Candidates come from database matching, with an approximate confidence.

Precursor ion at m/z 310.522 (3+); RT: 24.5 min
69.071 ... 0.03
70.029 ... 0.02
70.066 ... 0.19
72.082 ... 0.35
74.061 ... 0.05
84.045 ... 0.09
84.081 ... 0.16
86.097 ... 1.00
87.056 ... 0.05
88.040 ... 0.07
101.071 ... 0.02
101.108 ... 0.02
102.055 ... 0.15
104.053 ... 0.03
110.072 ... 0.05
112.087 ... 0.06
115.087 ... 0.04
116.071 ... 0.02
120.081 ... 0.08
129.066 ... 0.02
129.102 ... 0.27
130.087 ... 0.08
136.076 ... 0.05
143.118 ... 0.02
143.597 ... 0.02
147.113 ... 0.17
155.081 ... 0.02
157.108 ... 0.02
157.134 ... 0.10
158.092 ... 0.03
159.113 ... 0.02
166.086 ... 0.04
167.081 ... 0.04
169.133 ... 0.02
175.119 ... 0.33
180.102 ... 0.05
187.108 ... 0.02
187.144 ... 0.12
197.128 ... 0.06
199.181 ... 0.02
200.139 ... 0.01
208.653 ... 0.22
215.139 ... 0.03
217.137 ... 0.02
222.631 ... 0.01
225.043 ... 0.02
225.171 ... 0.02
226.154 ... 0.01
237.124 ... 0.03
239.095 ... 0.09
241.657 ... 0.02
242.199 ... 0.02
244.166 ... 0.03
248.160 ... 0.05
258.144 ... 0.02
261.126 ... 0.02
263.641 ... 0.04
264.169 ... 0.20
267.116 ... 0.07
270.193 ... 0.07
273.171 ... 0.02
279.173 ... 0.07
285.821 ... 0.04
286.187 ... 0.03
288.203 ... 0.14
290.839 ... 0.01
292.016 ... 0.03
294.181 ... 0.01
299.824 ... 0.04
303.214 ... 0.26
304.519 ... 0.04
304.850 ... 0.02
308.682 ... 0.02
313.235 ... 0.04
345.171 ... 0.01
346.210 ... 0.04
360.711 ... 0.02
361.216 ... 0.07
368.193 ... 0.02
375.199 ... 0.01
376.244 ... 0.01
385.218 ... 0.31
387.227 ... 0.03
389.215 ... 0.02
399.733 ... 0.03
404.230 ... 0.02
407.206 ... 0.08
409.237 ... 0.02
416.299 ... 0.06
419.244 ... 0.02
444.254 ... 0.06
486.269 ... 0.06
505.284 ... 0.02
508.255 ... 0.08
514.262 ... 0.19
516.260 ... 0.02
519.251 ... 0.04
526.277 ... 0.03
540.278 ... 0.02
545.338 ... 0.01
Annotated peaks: 175.119 -> y1, 303.214 -> y2, 416.299 -> y3, 208.653 -> y3(2+), 545.338 -> y4, 273.171 -> y4(2+), 387.227 -> y6(2+), 270.193 -> b2, 385.218 -> b3, 514.262 -> b4, 157.108 -> y1-18, 158.092 -> y1-17, 286.187 -> y2-17, 143.597 -> y2-17(2+), 200.139 -> y3-17(2+), 264.169 -> y4-18(2+), 368.193 -> b3-17, 242.199 -> a2, 486.269 -> a4, 304.519 -> precursor-18(3+), 304.850 -> precursor-17(3+), 84.045 -> imm(E-18), 84.081 -> imm(K-17), 86.097 -> imm(L/I), 88.040 -> imm(D), 101.108 -> imm(K), 102.055 -> imm(E), 112.087 -> imm(R-17)
Possible sequences:
- RLDELKR, 99%
Modified residues: none
Elemental formula: C39H72N14O12
Matched intensity: 50%
Bonds covered: 6 of 6
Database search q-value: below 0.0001
Observed mass: 928.544 Da
Stretches of unproven order: none

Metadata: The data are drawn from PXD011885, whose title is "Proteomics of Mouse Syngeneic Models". Species: Mus musculus. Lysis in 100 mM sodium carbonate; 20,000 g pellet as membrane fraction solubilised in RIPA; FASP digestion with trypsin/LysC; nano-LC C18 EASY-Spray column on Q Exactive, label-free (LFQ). For digestion, trypsin was used. Acquisition: HCD on Q Exactive.